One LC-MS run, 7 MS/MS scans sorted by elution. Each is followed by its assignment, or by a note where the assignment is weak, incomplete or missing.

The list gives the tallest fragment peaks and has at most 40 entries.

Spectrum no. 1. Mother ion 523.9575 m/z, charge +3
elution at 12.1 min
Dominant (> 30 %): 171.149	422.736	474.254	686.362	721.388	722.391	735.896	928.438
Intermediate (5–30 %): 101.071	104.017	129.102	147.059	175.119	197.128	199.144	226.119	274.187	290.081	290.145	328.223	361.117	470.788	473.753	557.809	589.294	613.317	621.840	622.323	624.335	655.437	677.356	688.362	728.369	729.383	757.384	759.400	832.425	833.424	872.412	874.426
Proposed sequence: VVEQC(+71.04)GLDPVRRK (90%)
Calculated mass: 1568.8457 Da
Matched peaks:
- 101.07: Q immonium
- 129.10: y1-H2O
- 171.15: a2
- 199.14: b2
- 328.22: y5++
- 470.79: y8++
- 557.81: y9++
- 621.84: y10++
- 655.44: y5
- 677.36: y11-H2O++
- 686.36: y11++
- 735.90: y12++

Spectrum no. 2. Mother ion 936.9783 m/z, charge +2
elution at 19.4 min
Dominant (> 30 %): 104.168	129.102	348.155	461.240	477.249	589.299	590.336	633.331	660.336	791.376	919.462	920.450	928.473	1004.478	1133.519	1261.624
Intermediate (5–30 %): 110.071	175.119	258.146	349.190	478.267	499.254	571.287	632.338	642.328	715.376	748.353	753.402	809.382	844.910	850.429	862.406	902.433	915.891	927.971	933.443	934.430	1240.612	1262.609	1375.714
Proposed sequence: ALANEIKEAANN(+0.98)QGSSVR (99%)
Calculated mass: 1871.9337 Da
Matched peaks:
- 175.12: y1
- 499.25: b5
- 633.33: y6
- 748.35: y7
- 791.38: b16-H2O++
- 809.38: y15++
- 844.91: y16++
- 862.41: y8
- 927.97: parent-H2O++
- 928.47: parent-NH3++
- 933.44: y9
- 1004.48: y10
- 1133.52: y11
- 1240.61: b12
- 1261.62: y12

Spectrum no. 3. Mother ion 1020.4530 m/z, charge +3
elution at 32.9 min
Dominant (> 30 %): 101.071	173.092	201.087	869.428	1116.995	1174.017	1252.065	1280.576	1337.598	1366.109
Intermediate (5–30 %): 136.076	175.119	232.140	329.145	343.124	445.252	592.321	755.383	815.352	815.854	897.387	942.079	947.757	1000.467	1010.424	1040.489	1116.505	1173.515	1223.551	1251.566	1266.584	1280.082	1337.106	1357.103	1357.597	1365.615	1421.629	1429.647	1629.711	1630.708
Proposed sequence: no peptide assigned

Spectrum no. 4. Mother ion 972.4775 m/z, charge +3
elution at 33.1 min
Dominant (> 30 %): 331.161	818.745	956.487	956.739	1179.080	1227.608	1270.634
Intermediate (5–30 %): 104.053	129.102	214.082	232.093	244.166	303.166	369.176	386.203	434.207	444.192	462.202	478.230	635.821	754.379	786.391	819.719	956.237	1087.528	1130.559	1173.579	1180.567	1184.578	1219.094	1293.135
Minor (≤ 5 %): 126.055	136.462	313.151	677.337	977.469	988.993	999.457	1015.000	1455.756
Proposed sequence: SSGVMPPPADLYC(+71.04)AGKPPVNWYGNAPR (35%) / anything else (65%)
Matched peaks:
- 104.05: M immonium
- 214.08: b3-H2O
- 232.09: b3
- 303.17: a4
- 313.15: b4-H2O
- 331.16: b4
- 434.21: a5
- 444.19: b5-H2O
- 462.20: b5
- 478.23: internal PPPAD
- 635.82: y11++
- 677.34: y6
- 977.47: y8
- 988.99: y17++
- 1130.56: y20++
- 1173.58: y10
- 1179.08: y21++
- 1219.09: y22-NH3++
- 1227.61: y22++
- 1270.63: y11
- 1293.14: y23++
- 1455.76: y13

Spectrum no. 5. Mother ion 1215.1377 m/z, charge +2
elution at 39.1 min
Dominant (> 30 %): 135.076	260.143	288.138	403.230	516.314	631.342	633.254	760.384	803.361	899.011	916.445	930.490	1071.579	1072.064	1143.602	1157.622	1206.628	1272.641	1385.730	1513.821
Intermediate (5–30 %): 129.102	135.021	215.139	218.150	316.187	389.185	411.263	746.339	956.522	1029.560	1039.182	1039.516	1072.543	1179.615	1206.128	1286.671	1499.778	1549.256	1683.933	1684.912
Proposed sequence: C(+71.04)ITEDLGIKLENVGIEDLGQAK (75%) / anything else (25%)
Matched peaks:
- 129.10: y1-H2O
- 215.14: internal IT
- 218.15: y2
- 260.14: a2
- 288.14: b2
- 389.19: b3
- 403.23: y4
- 516.31: y5
- 631.34: y6
- 633.25: b5
- 746.34: b6
- 760.38: y7
- 803.36: b7
- 899.01: y17++
- 916.45: b8
- 930.49: y9
- 956.52: y18++
- 1029.56: y10
- 1143.60: y11
- 1157.62: b10
- 1206.13: parent-H2O++
- 1206.63: parent-NH3++
- 1272.64: y12
- 1286.67: b11
- 1385.73: y13
- 1499.78: b13
- 1513.82: y14
- 1683.93: y16

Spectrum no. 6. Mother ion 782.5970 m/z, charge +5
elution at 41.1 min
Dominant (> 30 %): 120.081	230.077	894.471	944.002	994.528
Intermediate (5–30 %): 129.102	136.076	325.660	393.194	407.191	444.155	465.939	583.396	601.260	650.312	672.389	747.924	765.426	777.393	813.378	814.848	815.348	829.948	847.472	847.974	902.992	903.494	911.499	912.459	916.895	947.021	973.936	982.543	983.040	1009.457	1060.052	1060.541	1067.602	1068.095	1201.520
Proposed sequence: RGHGGNAYVC(+71.04)DPNSEFGLAAQQALEEAFGHKPVLVR (40%) / anything else (60%)
Matched peaks:
- 120.08: F immonium
- 136.08: Y immonium
- 325.66: b7++
- 407.19: b8++
- 583.40: y5
- 601.26: b11++
- 650.31: b7
- 747.92: y13++
- 813.38: b8
- 814.85: b15++
- 815.35: b15++ 13C
- 847.47: y15++
- 847.97: y15++ 13C
- 902.99: y16-NH3++
- 903.49: y16-NH3++ 13C
- 911.50: y16++
- 916.90: b17++
- 947.02: y17++
- 982.54: y18++
- 983.04: y18++ 13C
- 1067.60: y20++
- 1068.10: y20++ 13C
- 1201.52: b11

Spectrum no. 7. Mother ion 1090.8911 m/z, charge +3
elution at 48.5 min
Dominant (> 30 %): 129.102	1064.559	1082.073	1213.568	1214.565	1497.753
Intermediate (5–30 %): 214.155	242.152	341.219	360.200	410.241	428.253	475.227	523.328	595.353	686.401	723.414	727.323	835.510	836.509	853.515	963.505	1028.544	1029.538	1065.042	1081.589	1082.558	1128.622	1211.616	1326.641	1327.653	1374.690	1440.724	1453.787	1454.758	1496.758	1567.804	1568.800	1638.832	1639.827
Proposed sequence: SPEGSEQWLKPWVELKYFTYNPAVFPR at M+2 (60%) / anything else (40%)
Matched peaks:
- 686.40: y6
- 963.51: y8
- 1029.54: b17++
- 1064.56: y9
- 1211.62: y10
- 1374.69: y11

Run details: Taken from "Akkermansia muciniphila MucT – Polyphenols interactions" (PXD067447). The sample derives from Akkermansia muciniphila ATCC BAA-835. The sample: strain: MucT (ATCC BAA-835); material: cells; medium: basal medium; treatment: vehicle control; time: 21 h. Proteolysis: trypsin. Instrument used: Orbitrap Exploris 480. Fragmentation used: HCD.